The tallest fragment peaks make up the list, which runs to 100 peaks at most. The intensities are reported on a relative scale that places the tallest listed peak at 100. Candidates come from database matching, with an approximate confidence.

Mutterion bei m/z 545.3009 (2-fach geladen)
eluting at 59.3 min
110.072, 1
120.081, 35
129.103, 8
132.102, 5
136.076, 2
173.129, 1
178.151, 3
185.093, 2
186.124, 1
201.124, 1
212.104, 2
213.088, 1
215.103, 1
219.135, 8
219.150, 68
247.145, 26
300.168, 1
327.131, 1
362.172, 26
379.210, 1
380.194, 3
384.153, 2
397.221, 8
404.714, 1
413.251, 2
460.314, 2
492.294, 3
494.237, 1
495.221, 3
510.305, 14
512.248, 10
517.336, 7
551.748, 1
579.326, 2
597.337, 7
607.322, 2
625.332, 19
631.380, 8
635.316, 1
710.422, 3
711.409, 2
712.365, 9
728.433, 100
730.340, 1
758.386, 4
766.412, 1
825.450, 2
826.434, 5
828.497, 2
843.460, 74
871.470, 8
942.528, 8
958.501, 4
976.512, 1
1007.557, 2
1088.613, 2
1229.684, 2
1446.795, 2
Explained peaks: 132.102: y(1) +L; 219.135: y(2) +S; 460.314: y(4) +KI; 517.336: y(5) +G; 631.380: y(6) +N; 728.433: y(7) +P; 843.460: y(8) +D; 942.528: y(9) +V; 247.145: b(2) +FV; 362.172: b(3) +D; 758.386: b(7); 871.470: b(8) +I; 958.501: b(9) +S; 201.124: y(2)-H2O; 710.422: y(7)-H2O; 711.409: y(7)-NH3; 825.450: y(8)-H2O; 826.434: y(8)-NH3; 219.150: a(2); 185.093: internal-DP-CO; 186.124: internal-GK; 212.104: internal-PN; 213.088: internal-DP; 215.103: internal-VD; 300.168: internal-NGK; 327.131: internal-DPN; 384.153: internal-DPNG; 397.221: internal-PNGK; 413.251: internal-NGKI; 510.305: internal-PNGKI; 597.337: internal-PNGKIS; 120.081: imm(F)
Best hit: FVDPNGKISL (very strong)
Formula: C50H80N12O15
Monoisotopic mass: 1088.5866 Da
Matched intensity: 84%
Bond coverage: 9 of 9

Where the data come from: Sample organism: Homo sapiens. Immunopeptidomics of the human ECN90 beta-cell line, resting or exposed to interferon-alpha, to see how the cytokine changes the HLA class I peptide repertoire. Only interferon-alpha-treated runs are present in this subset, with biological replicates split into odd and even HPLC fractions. Sample details: strain: ECN90 beta-cell line; material: pancreatic beta cells; treatment: interferon-alpha; fraction: even HPLC fractions pool. Note that the peptides were measured with no protease digestion. The instrument was Q Exactive HF.